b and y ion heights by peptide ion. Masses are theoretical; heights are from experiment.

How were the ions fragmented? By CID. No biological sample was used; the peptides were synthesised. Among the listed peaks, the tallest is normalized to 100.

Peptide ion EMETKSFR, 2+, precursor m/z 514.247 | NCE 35
175.119 14 y1
261.090 10 b2
269.161 2 y4++
319.685 49 y5++
322.187 18 y2
353.657 2 b6++
384.206 21 y6++
390.133 10 b3
409.219 100 y3
427.192 8 b7++
449.726 86 y7++
491.181 13 b4
537.314 36 y4
619.276 4 b5
638.362 77 y5
706.308 7 b6
767.405 52 y6
853.376 5 b7
898.445 4 y7

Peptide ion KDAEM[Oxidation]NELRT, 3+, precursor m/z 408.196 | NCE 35
120.066 2 y1
158.087 1 b3++
195.129 1 y3++
244.129 7 b2
259.650 1 y4++
276.167 38 y2
296.126 30 b5++
315.166 4 b3
316.672 7 y5++
353.147 11 b6++
389.251 100 y3
390.189 43 y6++
417.669 45 b7++
444.209 11 b4
454.711 3 y7++
474.211 5 b8++
490.229 3 y8++
518.293 28 y4
547.743 4 y9++
552.261 19 b9++
591.244 12 b5
632.336 11 y5
705.287 6 b6
779.372 1 y6
834.330 1 b7
947.414 1 b8

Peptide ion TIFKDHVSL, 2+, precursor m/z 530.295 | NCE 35
215.139 26 b2
219.134 19 y2
228.134 1 y4++
285.648 1 y5++
303.168 1 b5++
318.202 4 y3
349.695 1 y6++
362.207 3 b3
371.698 7 b6++
421.232 25 b7++
423.229 46 y7++
464.748 47 b8++
479.771 4 y8++
490.302 2 b4
570.288 6 y5
605.329 3 b5
698.383 13 y6
742.388 22 b6
841.457 35 b7
845.452 100 y7
928.489 1 b8
958.536 1 y8

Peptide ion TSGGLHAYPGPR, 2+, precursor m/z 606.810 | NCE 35
175.119 1 y1
189.087 1 b2
246.108 1 b3
272.172 2 y2
277.140 1 b6++
303.130 4 b4
329.193 5 y3
399.206 50 y7++
416.214 9 b5
426.246 99 y4
442.717 1 b9++
455.748 8 y8++
471.227 1 b10++
484.259 18 y9++
512.770 84 y10++
519.754 1 b11++
553.273 37 b6
556.286 28 y11++
589.309 92 y5
624.310 34 b7
660.346 95 y6
787.373 65 b8
797.405 100 y7
884.426 4 b9
910.489 5 y8
941.448 3 b10
967.511 2 y9
1024.532 7 y10
1038.500 1 b11
1111.564 1 y11

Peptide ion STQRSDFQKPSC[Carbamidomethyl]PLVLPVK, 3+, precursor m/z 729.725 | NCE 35
237.127 1 b4++
246.181 1 y2
278.197 1 y5++
280.643 1 b5++
317.146 1 b3
338.156 1 b6++
343.234 15 y3
383.265 2 y7++
456.318 9 y4
463.281 3 y8++
473.247 5 b4
475.720 2 b8++
506.797 1 y9++
539.767 7 b9++
555.323 29 y10++
555.386 29 y5
560.279 4 b5
588.294 8 b10++
619.370 18 y11++
668.471 8 y6
675.306 45 b6
683.400 11 y12++
711.825 100 b12++
756.934 16 y13++
760.352 3 b13++
765.523 20 y7
814.447 6 y14++
816.894 9 b14++
822.374 19 b7
857.963 11 y15++
866.428 25 b15++
922.970 53 b16++
925.554 10 y8
950.433 63 b8
971.496 6 b17++
1000.043 4 y17++
1012.586 14 y9
1021.030 24 b18++
1078.528 28 b9
1109.639 69 y10
1175.580 1 b10
1237.734 3 y11
1262.612 1 b11
1365.792 1 y12

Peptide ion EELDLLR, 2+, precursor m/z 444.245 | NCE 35
175.119 15 y1
258.661 3 y4++
259.092 3 b2
288.203 100 y2
315.203 20 y5++
372.177 1 b3
379.724 1 y6++
401.287 41 y3
487.203 1 b4
516.314 35 y4
600.288 1 b5
629.398 16 y5
713.372 1 b6
758.441 1 y6

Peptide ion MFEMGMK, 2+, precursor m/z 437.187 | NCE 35
147.113 3 y1
278.153 1 y2
279.116 31 b2
298.133 1 y5++
335.175 6 y3
371.667 2 y6++
408.159 15 b3
466.215 11 y4
539.199 2 b4
595.258 100 y5
596.221 22 b5
727.261 5 b6
742.326 94 y6

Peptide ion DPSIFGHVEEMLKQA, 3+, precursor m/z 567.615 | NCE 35
213.087 12 b2
218.114 7 y2
230.150 1 y4++
295.670 2 y5++
300.119 9 b3
346.208 9 y3
360.191 2 y6++
413.203 10 b4
424.713 2 y7++
427.214 4 b8++
459.293 10 y4
474.247 5 y8++
491.735 15 b9++
542.776 13 y9++
556.256 38 b10++
560.271 5 b5
571.287 3 y10++
590.333 8 y5
617.293 2 b6
621.777 7 b11++
644.821 100 y11++
678.319 13 b12++
701.363 47 y12++
719.376 13 y6
742.366 21 b13++
744.879 87 y13++
754.352 4 b7
793.406 4 y14++
806.395 35 b14++
848.418 7 y7
853.420 1 b8
947.487 3 y8
982.463 1 b9
1084.546 1 y9
1111.505 3 b10
1141.567 1 y10
1242.546 2 b11
1288.635 1 y11
1355.630 5 b12
1483.725 1 b13